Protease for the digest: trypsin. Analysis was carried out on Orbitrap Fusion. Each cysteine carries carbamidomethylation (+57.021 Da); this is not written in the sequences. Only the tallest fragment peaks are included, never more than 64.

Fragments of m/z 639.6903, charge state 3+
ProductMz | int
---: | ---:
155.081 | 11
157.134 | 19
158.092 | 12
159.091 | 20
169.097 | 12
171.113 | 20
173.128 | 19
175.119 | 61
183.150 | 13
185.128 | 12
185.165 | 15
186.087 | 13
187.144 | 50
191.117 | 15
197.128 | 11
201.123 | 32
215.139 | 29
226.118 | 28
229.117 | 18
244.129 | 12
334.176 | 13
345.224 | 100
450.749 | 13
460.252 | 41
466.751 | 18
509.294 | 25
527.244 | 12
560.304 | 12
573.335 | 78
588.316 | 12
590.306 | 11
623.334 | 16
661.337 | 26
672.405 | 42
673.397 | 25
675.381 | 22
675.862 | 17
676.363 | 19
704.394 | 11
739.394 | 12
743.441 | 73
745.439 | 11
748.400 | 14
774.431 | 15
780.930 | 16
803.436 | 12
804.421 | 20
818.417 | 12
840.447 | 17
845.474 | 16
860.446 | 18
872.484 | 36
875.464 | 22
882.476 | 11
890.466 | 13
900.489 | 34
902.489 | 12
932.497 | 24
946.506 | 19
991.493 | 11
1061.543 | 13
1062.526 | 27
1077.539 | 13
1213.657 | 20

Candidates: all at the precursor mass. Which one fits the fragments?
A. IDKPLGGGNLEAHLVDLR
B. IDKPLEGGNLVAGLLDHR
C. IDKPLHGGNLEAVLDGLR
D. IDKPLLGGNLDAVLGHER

C, sequence IDKPLHGGNLEAVLDGLR. b and y ions matched to peaks: 5 for A, 6 for B, 15 for C and 5 for D.

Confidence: near certain, 99%
Labelled peaks: 175.12 (y1), 345.22 (y3), 460.25 (y4), 573.34 (y5), 672.41 (y6), 743.44 (y7), 872.48 (y8), 1213.66 (y12), 675.86 (y13²⁺), 780.93 (y15²⁺), 902.49 (y17²⁺), 229.12 (b2), 932.50 (b9), 466.75 (b9²⁺), 623.33 (b12²⁺), 158.09 (y1-NH3), 201.12 (a2), 171.11 (internal AV), 244.13 (internal DK), 676.36 (y13²⁺ iso1)